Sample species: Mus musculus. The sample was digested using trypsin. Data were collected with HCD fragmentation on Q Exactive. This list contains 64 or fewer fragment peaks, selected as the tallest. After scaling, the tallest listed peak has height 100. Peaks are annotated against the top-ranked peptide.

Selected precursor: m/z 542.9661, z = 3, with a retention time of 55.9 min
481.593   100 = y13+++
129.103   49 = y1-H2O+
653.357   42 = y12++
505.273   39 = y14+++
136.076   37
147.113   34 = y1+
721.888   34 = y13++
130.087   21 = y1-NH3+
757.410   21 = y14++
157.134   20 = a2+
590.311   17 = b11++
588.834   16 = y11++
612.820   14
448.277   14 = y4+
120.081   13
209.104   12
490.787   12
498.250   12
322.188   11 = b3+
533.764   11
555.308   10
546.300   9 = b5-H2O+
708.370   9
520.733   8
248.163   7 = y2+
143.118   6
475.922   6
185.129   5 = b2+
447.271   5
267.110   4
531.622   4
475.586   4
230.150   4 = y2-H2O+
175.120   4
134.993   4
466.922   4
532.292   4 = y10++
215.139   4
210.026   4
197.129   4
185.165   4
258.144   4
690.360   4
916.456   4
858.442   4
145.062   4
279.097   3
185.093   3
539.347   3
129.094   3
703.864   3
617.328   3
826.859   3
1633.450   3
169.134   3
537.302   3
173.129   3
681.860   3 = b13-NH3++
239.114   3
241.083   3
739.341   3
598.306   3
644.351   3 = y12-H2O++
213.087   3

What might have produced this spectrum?
IAHELGRSVTDVTTK
Assignment confidence: high